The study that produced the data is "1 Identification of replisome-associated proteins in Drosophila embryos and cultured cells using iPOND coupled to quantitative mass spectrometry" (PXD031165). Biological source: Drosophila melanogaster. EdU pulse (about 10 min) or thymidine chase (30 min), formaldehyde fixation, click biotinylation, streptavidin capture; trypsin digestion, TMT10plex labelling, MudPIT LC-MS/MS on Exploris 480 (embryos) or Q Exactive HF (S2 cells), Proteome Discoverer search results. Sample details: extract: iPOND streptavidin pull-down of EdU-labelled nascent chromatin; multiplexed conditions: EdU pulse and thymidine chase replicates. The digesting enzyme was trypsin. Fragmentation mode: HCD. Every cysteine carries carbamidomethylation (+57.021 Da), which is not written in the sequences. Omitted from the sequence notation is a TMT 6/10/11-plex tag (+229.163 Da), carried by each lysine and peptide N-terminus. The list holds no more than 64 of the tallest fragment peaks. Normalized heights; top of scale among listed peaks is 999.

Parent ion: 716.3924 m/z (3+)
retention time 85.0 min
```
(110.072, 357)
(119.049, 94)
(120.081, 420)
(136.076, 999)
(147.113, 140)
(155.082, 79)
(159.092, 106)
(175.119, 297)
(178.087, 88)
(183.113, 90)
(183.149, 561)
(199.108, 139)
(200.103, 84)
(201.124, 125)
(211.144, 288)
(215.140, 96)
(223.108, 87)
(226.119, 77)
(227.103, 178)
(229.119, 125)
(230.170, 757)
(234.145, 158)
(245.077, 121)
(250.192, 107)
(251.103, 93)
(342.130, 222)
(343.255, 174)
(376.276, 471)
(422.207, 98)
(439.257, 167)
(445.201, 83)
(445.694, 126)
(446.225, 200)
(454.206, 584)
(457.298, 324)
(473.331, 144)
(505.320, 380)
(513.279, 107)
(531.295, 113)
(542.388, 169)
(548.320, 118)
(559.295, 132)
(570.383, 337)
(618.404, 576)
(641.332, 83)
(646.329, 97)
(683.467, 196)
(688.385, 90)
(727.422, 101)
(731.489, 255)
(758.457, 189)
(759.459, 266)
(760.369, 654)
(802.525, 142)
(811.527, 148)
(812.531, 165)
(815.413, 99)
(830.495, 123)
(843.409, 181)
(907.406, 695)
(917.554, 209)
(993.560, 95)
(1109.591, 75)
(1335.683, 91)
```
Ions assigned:
* 230.170 = intact tag
* 376.276 = y1
* 439.257 = int. PLLD
* 505.320 = y2
* 531.295 = a3
* 559.295 = b3
* 618.404 = y3
* 646.329 = b4
* 731.489 = y4
* 760.369 = b5
* 802.525 = y5
* 843.409 = b6-CH4SO
* 907.406 = b6
* 917.554 = y6
What it could be:
1) AQ[Deamidated]ESNM[Oxidation]PLLDAILEK	0.95
PTMs: deamidation on Q2 and oxidation on M6
Chemical formula: C88[13C]8H161N19[15N]2O31S
Calculated monoisotopic mass: 2146.1597 Da
Mass error: -2.0 ppm
Intensity explained: 34%